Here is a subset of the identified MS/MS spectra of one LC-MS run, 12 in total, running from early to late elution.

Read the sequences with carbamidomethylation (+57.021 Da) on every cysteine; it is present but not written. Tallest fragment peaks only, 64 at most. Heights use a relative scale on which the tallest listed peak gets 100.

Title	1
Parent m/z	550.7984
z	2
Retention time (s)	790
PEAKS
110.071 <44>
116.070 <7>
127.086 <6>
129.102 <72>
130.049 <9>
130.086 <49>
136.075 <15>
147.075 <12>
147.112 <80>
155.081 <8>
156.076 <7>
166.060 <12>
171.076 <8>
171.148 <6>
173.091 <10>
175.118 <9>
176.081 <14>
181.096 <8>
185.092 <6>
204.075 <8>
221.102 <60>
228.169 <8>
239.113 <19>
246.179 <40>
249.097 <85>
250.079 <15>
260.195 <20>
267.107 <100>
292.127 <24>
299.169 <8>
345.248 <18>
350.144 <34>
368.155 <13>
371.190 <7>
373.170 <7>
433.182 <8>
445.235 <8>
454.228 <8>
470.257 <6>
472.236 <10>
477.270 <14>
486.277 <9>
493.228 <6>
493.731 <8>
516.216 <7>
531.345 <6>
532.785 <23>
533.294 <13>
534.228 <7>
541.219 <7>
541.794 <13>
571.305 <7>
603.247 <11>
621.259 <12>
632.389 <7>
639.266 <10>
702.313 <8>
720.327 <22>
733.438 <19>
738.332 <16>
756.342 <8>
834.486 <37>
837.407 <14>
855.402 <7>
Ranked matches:
  EHTTTSVVVK: secure
Formula: C47H81N13O17
Precursor mass error: -4.6 ppm
Labelled peaks: 267.107 = b(2) | 249.097 = b(2)-H2O | 147.112 = y(1) | 129.102 = y(1)-H2O | 130.086 = y(1)-NH3 | 110.071 = imm. H | 246.179 = y(2) | 834.486 = y(8) | 350.144 = b(3)-H2O | 733.438 = y(7) | 239.113 = a(2) | 345.248 = y(3) | 738.332 = b(7)-H2O | 837.407 = b(8)-H2O | 477.270 = y(9)-H2O(2+) | 541.794 = parent-H2O(2+) | 368.155 = b(3) | 639.266 = b(6)-H2O | 486.277 = y(9)(2+) | 756.342 = b(7) | 228.169 = y(2)-H2O | 632.389 = y(6) | 531.345 = y(5)

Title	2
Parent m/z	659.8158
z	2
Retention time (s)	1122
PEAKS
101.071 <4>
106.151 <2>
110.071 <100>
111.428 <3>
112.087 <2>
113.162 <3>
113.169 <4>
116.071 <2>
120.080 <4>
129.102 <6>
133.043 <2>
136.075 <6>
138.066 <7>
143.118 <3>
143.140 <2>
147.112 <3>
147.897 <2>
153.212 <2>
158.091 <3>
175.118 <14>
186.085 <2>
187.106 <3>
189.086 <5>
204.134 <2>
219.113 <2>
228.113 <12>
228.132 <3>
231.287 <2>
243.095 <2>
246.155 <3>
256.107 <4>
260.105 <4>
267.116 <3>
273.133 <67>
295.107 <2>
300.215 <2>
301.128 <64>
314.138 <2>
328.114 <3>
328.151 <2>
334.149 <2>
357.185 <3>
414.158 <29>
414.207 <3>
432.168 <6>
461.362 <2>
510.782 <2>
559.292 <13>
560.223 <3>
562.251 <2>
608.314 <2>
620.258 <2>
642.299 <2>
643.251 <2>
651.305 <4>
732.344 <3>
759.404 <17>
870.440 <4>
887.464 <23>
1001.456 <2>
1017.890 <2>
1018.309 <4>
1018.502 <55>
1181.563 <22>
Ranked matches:
  HYMQTVGQQAR: secure
Formula: C55H87N19O17S
Precursor mass error: -5.9 ppm
Labelled peaks: 110.071 = imm. H | 273.133 = a(2) | 301.128 = b(2) | 1018.502 = y(9) | 414.158 = b(3)-H2O | 887.464 = y(8) | 1181.563 = y(10) | 759.404 = y(7) | 175.118 = y(1) | 559.292 = y(5) | 432.168 = b(3) | 136.075 = imm. Y | 651.305 = parent-NH3(2+) | 260.105 = internal-MQ | 101.071 = imm. Q | 870.440 = y(8)-NH3 | 246.155 = y(2) | 267.116 = internal-YM-CO | 560.223 = b(4) | 357.185 = y(3)-NH3 | 158.091 = y(1)-NH3 | 295.107 = internal-YM | 112.087 = imm. R-NH3 | 186.085 = internal-GQ

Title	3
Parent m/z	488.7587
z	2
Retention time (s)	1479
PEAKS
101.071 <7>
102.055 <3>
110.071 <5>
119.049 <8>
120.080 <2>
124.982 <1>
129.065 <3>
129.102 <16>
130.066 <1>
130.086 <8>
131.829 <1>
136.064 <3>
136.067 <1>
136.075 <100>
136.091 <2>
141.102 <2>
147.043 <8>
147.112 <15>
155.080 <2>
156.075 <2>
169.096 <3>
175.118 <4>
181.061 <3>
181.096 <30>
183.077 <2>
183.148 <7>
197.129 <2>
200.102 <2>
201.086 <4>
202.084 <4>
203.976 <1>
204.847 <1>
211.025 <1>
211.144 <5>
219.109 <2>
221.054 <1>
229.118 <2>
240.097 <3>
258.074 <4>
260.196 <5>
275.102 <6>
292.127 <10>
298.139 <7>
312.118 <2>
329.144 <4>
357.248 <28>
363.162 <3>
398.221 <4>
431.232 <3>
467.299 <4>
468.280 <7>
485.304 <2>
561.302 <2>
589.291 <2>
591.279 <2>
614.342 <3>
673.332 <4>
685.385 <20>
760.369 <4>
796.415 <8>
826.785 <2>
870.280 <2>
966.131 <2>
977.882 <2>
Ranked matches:
  YQAEQPLK: secure
Formula: C44H69N11O14
Precursor mass error: +0.3 ppm
Labelled peaks: 136.075 = imm. Y | 357.248 = y(3) | 685.385 = y(6) | 129.102 = y(1)-H2O | 147.112 = y(1) | 292.127 = b(2) | 796.415 = y(7)-NH3 | 130.086 = y(1)-NH3 | 183.148 = internal-PL-CO | 101.071 = imm. Q | 468.280 = y(4)-NH3 | 275.102 = b(2)-NH3 | 260.196 = y(2) | 211.144 = internal-PL | 329.144 = internal-QAE | 398.221 = y(7)-H2O(2+) | 201.086 = internal-AE | 467.299 = y(4)-H2O | 102.055 = imm. E | 363.162 = b(3) | 614.342 = y(5) | 183.077 = internal-AE-H2O | 200.102 = internal-QA | 485.304 = y(4)

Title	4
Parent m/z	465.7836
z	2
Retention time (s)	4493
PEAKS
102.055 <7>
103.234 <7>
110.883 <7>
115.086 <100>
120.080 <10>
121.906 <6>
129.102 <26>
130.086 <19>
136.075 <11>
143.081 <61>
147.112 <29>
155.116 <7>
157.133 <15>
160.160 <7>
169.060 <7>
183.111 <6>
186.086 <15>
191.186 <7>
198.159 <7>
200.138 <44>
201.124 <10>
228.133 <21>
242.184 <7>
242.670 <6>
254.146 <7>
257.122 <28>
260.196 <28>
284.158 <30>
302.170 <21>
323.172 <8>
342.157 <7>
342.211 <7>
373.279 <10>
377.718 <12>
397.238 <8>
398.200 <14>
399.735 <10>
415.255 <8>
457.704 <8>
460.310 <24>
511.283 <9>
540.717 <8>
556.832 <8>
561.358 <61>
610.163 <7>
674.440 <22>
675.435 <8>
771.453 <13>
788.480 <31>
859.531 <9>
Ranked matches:
  AANITSLLK: secure
Formula: C41H75N11O13
Precursor mass error: -2.1 ppm
Labelled peaks: 115.086 = a(2) | 143.081 = b(2) | 561.358 = y(5) | 200.138 = internal-NI-CO | 788.480 = y(7) | 284.158 = internal-ITS-H2O | 147.112 = y(1) | 257.122 = b(3) | 260.196 = y(2) | 129.102 = y(1)-H2O | 460.310 = y(4) | 674.440 = y(6) | 302.170 = internal-ITS | 228.133 = internal-NI | 130.086 = y(1)-NH3 | 186.086 = internal-AN | 771.453 = y(7)-NH3 | 373.279 = y(3) | 201.124 = internal-SL | 415.255 = internal-ITSL | 242.184 = y(2)-H2O | 183.111 = internal-SL-H2O

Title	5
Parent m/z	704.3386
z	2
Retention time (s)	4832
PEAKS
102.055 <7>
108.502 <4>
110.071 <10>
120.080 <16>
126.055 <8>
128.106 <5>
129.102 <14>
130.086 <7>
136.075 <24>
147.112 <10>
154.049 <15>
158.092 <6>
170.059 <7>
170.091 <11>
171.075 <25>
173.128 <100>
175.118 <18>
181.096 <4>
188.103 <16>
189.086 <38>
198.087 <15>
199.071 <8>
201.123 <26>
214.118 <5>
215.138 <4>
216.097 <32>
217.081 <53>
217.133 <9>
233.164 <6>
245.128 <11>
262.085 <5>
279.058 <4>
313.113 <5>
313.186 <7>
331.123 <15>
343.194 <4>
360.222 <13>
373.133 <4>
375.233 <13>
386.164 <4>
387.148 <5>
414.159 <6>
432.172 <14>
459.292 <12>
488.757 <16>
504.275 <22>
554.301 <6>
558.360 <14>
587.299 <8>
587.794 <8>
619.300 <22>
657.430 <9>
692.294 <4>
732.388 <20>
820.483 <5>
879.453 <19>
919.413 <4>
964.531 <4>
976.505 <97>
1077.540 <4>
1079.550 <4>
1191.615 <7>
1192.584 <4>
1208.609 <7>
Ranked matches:
  SENTPFIDESLR: secure
Formula: C60H94N16O23
Precursor mass error: -3.6 ppm
Labelled peaks: 173.128 = internal-SL-CO | 976.505 = y(8) | 217.081 = b(2) | 189.086 = a(2) | 216.097 = internal-NT | 201.123 = internal-SL | 619.300 = y(5) | 504.275 = y(4) | 732.388 = y(6) | 879.453 = y(7) | 175.118 = y(1) | 188.103 = internal-NT-CO | 488.757 = y(8)(2+) | 120.080 = imm. F | 331.123 = b(3) | 198.087 = internal-NT-H2O | 432.172 = b(4) | 375.233 = y(3) | 245.128 = internal-PF | 217.133 = internal-PF-CO | 587.794 = y(10)-NH3(2+) | 587.299 = y(10)-H2O(2+) | 199.071 = b(2)-H2O | 102.055 = imm. E | 414.159 = b(4)-H2O | 158.092 = y(1)-NH3 | 313.113 = b(3)-H2O

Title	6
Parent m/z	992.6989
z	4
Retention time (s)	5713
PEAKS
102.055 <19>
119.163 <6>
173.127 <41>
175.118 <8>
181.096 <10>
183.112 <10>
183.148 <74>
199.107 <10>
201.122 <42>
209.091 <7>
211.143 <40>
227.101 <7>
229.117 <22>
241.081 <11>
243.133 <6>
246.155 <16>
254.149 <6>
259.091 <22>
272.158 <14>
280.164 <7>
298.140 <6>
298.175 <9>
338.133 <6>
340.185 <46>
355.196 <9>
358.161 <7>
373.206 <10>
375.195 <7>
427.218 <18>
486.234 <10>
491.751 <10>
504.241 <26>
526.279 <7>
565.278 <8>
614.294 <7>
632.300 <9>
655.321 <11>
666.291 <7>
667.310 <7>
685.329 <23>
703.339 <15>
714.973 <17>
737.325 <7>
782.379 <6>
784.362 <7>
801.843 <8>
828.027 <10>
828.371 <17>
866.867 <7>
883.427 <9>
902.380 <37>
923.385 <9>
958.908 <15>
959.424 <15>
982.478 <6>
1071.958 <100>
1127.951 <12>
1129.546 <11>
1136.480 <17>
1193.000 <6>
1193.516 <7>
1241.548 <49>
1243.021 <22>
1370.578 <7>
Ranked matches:
  TVATMQAPTVEVEEPIEPEANEEAAGTRDPEGDEEAR: secure
Formula: C163H259N45O68S
Precursor mass error: -6.2 ppm
Labelled peaks: 1071.958 = y(20)(2+) | 183.148 = internal-PI-CO | 1241.548 = y(23)(2+) | 340.185 = internal-EPI | 201.122 = b(2) | 173.127 = a(2) | 211.143 = internal-PI | 902.380 = y(8) | 504.241 = b(5) | 685.329 = b(7)-H2O | 229.117 = internal-VE | 259.091 = internal-EE | 102.055 = imm. E | 427.218 = internal-PTVE | 714.973 = y(20)(3+) | 1136.480 = y(21)(2+) | 246.155 = y(2) | 703.339 = b(7) | 958.908 = y(18)(2+) | 272.158 = b(3) | 1127.951 = y(21)-NH3(2+) | 241.081 = internal-EE-H2O | 655.321 = internal-PTVEVE | 1129.546 = b(11) | 199.107 = internal-PT | 373.206 = b(4) | 828.027 = y(23)(3+) | 181.096 = internal-PT-H2O | 183.112 = b(2)-H2O | 486.234 = b(5)-H2O | 923.385 = y(17)(2+) | 632.300 = b(6) | 883.427 = b(9)-H2O | 355.196 = b(4)-H2O | 298.175 = internal-PTV | 175.118 = y(1) | 801.843 = y(15)(2+) | 666.291 = y(12)(2+) | 526.279 = internal-PTVEV | 209.091 = internal-EP-H2O | 737.325 = y(14)(2+) | 1370.578 = y(25)(2+) | 358.161 = internal-EVE | 375.195 = y(3) | 280.164 = internal-PTV-H2O | 227.101 = internal-EP | 614.294 = b(6)-H2O | 1193.000 = y(22)(2+) | 298.140 = internal-PEA | 982.478 = b(10)-H2O | 243.133 = internal-IE | 254.149 = b(3)-H2O | 782.379 = b(8)-H2O

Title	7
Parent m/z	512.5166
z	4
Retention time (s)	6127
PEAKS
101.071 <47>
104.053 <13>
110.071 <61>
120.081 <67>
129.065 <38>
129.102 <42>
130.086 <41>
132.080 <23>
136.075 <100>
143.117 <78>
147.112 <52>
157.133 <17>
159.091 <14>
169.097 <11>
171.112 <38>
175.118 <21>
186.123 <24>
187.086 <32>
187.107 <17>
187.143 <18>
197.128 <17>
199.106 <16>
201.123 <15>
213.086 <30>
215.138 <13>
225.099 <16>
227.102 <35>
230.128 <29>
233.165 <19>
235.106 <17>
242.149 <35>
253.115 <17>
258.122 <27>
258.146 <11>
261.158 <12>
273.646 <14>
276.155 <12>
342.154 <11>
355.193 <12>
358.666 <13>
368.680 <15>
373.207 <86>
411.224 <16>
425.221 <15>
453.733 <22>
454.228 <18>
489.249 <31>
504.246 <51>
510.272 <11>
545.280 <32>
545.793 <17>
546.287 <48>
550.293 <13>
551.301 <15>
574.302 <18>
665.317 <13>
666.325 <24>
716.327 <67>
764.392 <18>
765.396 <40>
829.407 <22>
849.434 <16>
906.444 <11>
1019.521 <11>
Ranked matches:
  AGLAGFHVSHLQLPDMPEK: secure
Formula: C92H143N25O26S
Precursor mass error: +0.8 ppm
Labelled peaks: 373.207 = y(3) | 120.081 = imm. F | 716.327 = y(6) | 110.071 = imm. H | 147.112 = y(1) | 504.246 = y(4) | 101.071 = a(2) | 129.102 = y(1)-H2O | 130.086 = y(1)-NH3 | 129.065 = b(2) | 242.149 = b(3) | 489.249 = b(10)(2+) | 829.407 = y(7) | 454.228 = internal-QLPD | 187.107 = y(3)(2+) | 545.793 = b(11)(2+) | 104.053 = imm. M | 358.666 = y(6)(2+) | 355.193 = y(3)-H2O | 276.155 = y(2) | 342.154 = internal-GFH | 258.146 = y(2)-H2O

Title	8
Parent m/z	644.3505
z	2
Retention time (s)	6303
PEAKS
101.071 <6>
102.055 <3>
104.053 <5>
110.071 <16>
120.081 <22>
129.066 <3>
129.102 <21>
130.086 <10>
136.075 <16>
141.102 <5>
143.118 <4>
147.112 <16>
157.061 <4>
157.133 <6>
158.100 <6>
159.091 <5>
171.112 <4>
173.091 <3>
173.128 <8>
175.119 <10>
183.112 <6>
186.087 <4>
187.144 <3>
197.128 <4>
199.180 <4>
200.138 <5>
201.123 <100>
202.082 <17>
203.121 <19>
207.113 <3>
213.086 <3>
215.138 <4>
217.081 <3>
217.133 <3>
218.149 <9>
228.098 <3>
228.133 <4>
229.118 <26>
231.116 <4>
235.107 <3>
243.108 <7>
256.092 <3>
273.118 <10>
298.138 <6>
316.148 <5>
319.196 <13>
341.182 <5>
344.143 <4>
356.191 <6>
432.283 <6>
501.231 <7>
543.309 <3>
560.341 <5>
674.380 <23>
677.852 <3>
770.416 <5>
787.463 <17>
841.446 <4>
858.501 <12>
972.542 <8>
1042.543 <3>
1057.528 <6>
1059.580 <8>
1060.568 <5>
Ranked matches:
  DLSNALNQLTAK: secure
Formula: C54H94N16O20
Precursor mass error: +2.7 ppm
Labelled peaks: 201.123 = a(2) | 229.118 = b(2) | 674.380 = y(6) | 129.102 = y(1)-H2O | 202.082 = internal-SN | 787.463 = y(7) | 147.112 = y(1) | 319.196 = y(3) | 858.501 = y(8) | 130.086 = y(1)-NH3 | 273.118 = internal-SNA | 218.149 = y(2) | 1059.580 = y(10) | 972.542 = y(9) | 243.108 = internal-NQ | 501.231 = b(5) | 356.191 = internal-LNQ | 432.283 = y(4) | 298.138 = b(3)-H2O | 101.071 = imm. Q | 316.148 = b(3) | 560.341 = y(5) | 200.138 = y(2)-H2O | 215.138 = internal-LT | 186.087 = internal-NA | 197.128 = internal-LT-H2O | 228.133 = internal-LN | 173.091 = internal-TA | 187.144 = internal-LT-CO | 543.309 = y(5)-NH3 | 1042.543 = y(10)-NH3

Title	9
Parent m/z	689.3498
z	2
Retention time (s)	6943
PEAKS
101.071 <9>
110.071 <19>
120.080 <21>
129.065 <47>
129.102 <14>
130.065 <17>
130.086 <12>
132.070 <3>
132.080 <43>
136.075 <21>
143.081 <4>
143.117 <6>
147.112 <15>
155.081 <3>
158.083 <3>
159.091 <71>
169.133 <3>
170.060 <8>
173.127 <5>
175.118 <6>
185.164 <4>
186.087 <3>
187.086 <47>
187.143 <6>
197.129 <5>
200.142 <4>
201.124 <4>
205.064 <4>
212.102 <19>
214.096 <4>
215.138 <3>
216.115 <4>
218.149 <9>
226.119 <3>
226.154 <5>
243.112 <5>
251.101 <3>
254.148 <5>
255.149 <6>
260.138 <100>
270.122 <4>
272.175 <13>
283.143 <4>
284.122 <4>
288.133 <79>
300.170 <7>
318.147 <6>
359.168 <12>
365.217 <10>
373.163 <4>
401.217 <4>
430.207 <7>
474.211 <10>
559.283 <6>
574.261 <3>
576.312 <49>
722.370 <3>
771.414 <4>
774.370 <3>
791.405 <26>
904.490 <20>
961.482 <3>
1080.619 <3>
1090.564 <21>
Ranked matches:
  TWWLTNPNFAK: secure
Formula: C67H92N16O16
Precursor mass error: -1.9 ppm
Labelled peaks: 260.138 = a(2) | 288.133 = b(2) | 159.091 = imm. W | 576.312 = y(5) | 791.405 = y(7) | 1090.564 = y(9) | 120.080 = imm. F | 904.490 = y(8) | 212.102 = internal-NP | 147.112 = y(1) | 129.102 = y(1)-H2O | 272.175 = internal-WL-CO | 130.086 = y(1)-NH3 | 359.168 = internal-PNF | 474.211 = b(3) | 365.217 = y(3) | 218.149 = y(2) | 300.170 = internal-WL | 430.207 = internal-PNFA | 559.283 = y(5)-NH3 | 187.143 = internal-LT-CO | 197.129 = internal-LT-H2O | 201.124 = y(2)-NH3 | 270.122 = b(2)-H2O | 401.217 = internal-WLT | 373.163 = internal-WW | 215.138 = internal-LT | 774.370 = y(7)-NH3

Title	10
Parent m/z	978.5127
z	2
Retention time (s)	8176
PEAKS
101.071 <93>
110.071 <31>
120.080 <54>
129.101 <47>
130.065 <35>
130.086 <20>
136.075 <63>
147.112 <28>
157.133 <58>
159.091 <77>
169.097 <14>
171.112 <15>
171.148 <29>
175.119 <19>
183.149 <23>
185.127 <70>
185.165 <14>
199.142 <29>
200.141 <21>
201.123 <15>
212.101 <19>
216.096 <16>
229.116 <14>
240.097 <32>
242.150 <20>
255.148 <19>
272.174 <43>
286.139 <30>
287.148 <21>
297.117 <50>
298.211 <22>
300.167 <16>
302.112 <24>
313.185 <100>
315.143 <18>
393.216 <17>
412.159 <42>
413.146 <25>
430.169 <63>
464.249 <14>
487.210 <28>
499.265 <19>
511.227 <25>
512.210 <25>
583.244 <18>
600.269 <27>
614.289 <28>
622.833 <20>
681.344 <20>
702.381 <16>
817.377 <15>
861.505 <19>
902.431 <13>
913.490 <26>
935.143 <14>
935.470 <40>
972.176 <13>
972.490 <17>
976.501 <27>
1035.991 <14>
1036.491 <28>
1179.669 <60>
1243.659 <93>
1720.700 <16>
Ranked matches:
  AIQWDVPGLGLNEVAM[+15.9949]VK: secure
Formula: C88H142N22O26S
Precursor mass error: -4.0 ppm
Labelled peaks: 313.185 = b(3) | 101.071 = imm. Q | 1243.659 = y(12) | 159.091 = imm. W | 185.127 = b(2) | 430.169 = internal-QWD | 1179.669 = y(12)-CH4SO | 157.133 = a(2) | 129.101 = y(1)-H2O | 614.289 = b(5) | 147.112 = y(1) | 976.501 = y(9) | 130.086 = y(1)-NH3 | 499.265 = b(4) | 393.216 = y(3) | 464.249 = y(4)

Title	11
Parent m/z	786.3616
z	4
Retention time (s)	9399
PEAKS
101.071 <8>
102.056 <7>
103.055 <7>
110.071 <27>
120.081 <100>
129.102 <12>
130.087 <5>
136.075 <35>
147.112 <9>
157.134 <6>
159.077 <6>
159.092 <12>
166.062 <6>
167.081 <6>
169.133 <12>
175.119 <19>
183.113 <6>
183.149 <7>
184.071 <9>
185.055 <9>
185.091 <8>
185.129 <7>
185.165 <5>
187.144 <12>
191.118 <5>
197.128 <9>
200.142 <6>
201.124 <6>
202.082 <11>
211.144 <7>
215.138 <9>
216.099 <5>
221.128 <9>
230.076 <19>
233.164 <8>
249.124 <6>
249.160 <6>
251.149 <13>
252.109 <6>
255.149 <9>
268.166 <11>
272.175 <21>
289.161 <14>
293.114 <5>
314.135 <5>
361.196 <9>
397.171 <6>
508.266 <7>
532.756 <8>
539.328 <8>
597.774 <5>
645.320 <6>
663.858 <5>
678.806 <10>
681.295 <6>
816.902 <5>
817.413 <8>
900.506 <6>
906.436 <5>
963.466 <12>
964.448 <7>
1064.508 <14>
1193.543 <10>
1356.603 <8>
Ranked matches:
  NDDDLGGHLATFASSATLYETGFNHFWR: probable
Formula: C141H196N38O45
Precursor mass error: -1.4 ppm
Labelled peaks: 120.081 = imm. F | 136.075 = imm. Y | 110.071 = imm. H | 175.119 = y(1) | 230.076 = b(2) | 1064.508 = y(8) | 251.149 = internal-HL | 187.144 = internal-TL-CO | 159.092 = imm. W | 963.466 = y(7) | 202.082 = a(2) | 678.806 = y(10)(2+) | 1193.543 = y(9) | 361.196 = y(2) | 197.128 = internal-TL-H2O | 215.138 = internal-TL | 221.128 = internal-TF-CO | 1356.603 = y(10) | 532.756 = y(8)(2+) | 508.266 = y(3) | 102.056 = imm. E | 185.129 = internal-LA | 645.320 = y(4) | 252.109 = internal-NH | 159.077 = internal-AS | 249.124 = internal-TF | 157.134 = internal-LA-CO | 906.436 = y(6) | 293.114 = internal-YE

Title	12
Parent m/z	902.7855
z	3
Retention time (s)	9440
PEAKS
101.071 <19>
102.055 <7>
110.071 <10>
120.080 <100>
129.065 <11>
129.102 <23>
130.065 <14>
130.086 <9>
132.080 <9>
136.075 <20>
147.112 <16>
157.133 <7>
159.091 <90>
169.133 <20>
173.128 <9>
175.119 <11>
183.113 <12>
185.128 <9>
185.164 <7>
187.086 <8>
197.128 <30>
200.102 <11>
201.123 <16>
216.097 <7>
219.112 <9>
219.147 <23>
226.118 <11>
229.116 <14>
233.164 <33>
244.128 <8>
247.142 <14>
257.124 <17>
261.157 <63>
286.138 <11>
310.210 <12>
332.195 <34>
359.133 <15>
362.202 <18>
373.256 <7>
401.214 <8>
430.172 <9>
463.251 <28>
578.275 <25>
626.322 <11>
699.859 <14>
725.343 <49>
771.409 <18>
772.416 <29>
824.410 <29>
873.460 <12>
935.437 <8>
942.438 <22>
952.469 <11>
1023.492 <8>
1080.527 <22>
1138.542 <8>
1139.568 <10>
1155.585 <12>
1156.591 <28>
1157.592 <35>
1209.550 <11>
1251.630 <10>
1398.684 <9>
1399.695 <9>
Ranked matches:
  GDWADQIRPVLFVEGAQVFDTTNK: secure
Formula: C122H184N32O38
Precursor mass error: -3.8 ppm
Labelled peaks: 120.080 = imm. F | 159.091 = imm. W | 261.157 = y(2) | 725.343 = y(6) | 197.128 = internal-PV | 824.410 = y(7) | 463.251 = y(4) | 578.275 = y(5) | 129.102 = y(1)-H2O | 219.147 = internal-FV-CO | 942.438 = b(8) | 1080.527 = y(10) | 169.133 = internal-PV-CO | 101.071 = imm. Q | 362.202 = y(3) | 257.124 = internal-GAQ | 201.123 = internal-VE-CO | 147.112 = y(1) | 359.133 = b(3) | 229.116 = internal-VE | 247.142 = internal-FV | 699.859 = b(12)(2+) | 310.210 = internal-PVL | 286.138 = internal-VEG | 129.065 = internal-GA | 200.102 = internal-AQ | 952.469 = y(8) | 626.322 = b(11)(2+) | 1251.630 = b(11) | 130.086 = y(1)-NH3 | 430.172 = b(4) | 935.437 = y(8)-NH3 | 244.128 = y(2)-NH3 | 102.055 = imm. E | 216.097 = internal-TN

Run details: Proteolytic enzyme: trypsin. The instrument in this experiment was Q Exactive; ions were fragmented by HCD.